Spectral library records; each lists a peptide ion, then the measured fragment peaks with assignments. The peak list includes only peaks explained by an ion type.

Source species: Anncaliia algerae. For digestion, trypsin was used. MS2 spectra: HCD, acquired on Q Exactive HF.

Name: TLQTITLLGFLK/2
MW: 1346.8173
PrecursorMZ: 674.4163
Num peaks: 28
101.0713 39 immonium Q
120.0810 72 immonium F
129.1022 62 y(1)-H2O
130.0862 14 y(1)-NH3
147.1127 32 y(1)
187.1440 100 a(2)
212.1022 14 internal-QT-H2O
215.1383 38 b(2)
230.1151 9 internal-QT
242.1507 6 internal-LQ
260.1960 15 y(2)
318.1795 6 internal-LGF
325.1825 6 b(3)-H2O
343.1977 7 b(3)
407.2658 6 y(3)
426.2331 10 b(4)-H2O
427.2217 6 b(4)-NH3
444.2466 7 b(4)
464.2856 24 y(4)
503.3189 5 y(9)++
558.3436 14 y(10)-H2O++
577.3715 19 y(5)
690.4534 11 y(6)
791.5025 35 y(7)
904.5854 17 y(8)
1005.6331 26 y(9)
1116.6740 8 y(10)-NH3
1133.6825 11 y(10)
Match confidence: 0.99

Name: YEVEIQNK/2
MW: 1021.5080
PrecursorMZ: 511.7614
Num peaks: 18
102.0556 9 immonium E
129.1021 34 y(1)-H2O
130.0863 6 y(1)-NH3
136.0756 100 immonium Y
147.1128 10 y(1)
201.1230 17 internal-EV-CO
229.1186 8 internal-EV
242.1501 8 internal-IQ
261.1559 15 y(2)
265.1180 51 a(2)
293.1126 29 b(2)
371.2009 10 y(3)-H2O
372.1882 10 y(3)-NH3
389.2154 8 y(3)
502.2985 11 y(4)
631.3407 11 y(5)
730.4044 16 y(6)
841.4407 4 y(7)-H2O
Match confidence: 0.99

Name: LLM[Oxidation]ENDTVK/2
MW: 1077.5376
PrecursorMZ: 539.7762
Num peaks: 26
129.1025 15 y(1)-H2O
130.0865 14 y(1)-NH3
147.1130 26 y(1)
199.1806 100 a(2)
227.1756 25 b(2)
246.1818 5 y(2)
261.1272 4 internal-LM[Oxidation]
277.0847 5 internal-M[Oxidation]E
347.2295 12 y(3)
374.2098 4 b(3)
390.1700 2 internal-LM[Oxidation]E
391.1258 2 internal-M[Oxidation]EN
394.6922 13 y(7)-CH4SO++
426.6927 5 y(7)++
451.2354 11 y(8)-CH4SO++
462.2562 5 y(4)
483.2338 7 y(8)++
506.1555 5 internal-M[Oxidation]END
507.7741 3 precursor-CH4SO++
576.2993 14 y(5)
687.3329 5 y(6)-H2O
705.3412 30 y(6)
788.3790 50 y(7)-CH4SO
852.3770 41 y(7)
901.4612 7 y(8)-CH4SO
965.4552 6 y(8)
Match confidence: 0.99

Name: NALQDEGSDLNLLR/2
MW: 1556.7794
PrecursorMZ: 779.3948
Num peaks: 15
158.0927 53 a(2)
175.1196 20 y(1)
186.0872 54 b(2)
282.1451 15 b(3)-NH3
288.2022 14 y(2)
299.1726 57 b(3)
343.1605 17 internal-DLN
409.2188 100 b(4)-H2O
621.3022 19 y(11)-H2O++
628.4189 29 y(5)
887.4940 32 y(8)
1016.5271 29 y(9)
1131.5461 51 y(10)
1242.5936 32 y(11)-NH3
1259.6104 30 y(11)
Match confidence: 0.99

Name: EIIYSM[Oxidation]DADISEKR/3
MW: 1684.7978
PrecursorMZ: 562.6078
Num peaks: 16
102.0552 15 a(1)
136.0756 82 immonium Y
175.1192 33 y(1)
215.1389 100 a(2)
225.1236 19 b(2)-H2O
243.1338 24 b(2)
303.2114 13 y(2)
350.1022 10 internal-SM[Oxidation]D
519.2864 18 b(4)
552.2674 13 y(10)-CH4SO++
584.2696 21 y(10)++
632.3705 16 y(5)
722.3305 62 y(12)++
747.3955 18 y(6)
818.4501 13 y(7)
933.4650 16 y(8)
Match confidence: 0.99